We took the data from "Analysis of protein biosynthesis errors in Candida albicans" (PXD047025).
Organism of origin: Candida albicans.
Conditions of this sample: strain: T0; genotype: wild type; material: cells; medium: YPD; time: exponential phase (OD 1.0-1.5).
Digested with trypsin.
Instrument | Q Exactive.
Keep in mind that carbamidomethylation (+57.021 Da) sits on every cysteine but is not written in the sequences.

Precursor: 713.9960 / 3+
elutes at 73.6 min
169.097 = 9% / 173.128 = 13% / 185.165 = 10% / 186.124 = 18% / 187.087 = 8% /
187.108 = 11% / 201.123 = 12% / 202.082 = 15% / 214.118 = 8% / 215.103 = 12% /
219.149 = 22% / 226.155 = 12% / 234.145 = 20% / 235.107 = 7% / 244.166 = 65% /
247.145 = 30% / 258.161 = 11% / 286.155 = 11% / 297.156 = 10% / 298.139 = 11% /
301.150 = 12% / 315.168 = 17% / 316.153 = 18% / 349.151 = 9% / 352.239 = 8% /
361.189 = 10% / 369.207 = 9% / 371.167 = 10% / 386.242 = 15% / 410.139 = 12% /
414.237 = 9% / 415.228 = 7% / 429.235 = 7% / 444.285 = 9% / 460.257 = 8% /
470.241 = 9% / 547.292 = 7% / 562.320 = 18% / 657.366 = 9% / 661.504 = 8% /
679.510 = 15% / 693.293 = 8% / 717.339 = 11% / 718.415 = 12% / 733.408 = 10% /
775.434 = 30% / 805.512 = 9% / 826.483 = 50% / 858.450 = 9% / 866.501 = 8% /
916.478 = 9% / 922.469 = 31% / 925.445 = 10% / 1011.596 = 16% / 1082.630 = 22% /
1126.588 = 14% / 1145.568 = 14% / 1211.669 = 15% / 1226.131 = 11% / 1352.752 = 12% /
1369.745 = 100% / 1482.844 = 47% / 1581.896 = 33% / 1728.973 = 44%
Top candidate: VDSNFFVDFM[+15.9949]M[+15.9949]GGVSAAVSK (90%)
Mods: oxidation on M10 and oxidation on M11
Molecular formula: C94H142N22O31S2
Precursor neutral mass: 2138.966 Da
Order taken from the database: V1-D2, S3-M10, G13-V14, S15-V18, S19-K20
Fragment ions: 187.108 = a2, 215.103 = b2, 234.145 = y2, 386.242 = y4-18, 562.320 = y6, 693.293 = b6-17, 718.415 = y8, 775.434 = y9, 922.469 = y10
Apparently also in the isolation window: LSNVFVIGTEAGKPWVSLPK, charge 3, m/z 714.74; its peaks: 201.123 = b2, 244.166 = y2, 315.168 = b3, 414.237 = b4, 444.285 = y4, 826.483 = y7, 1011.596 = y9, 1369.745 = y13, 1482.844 = y14, 1581.896 = y15, 1728.973 = y16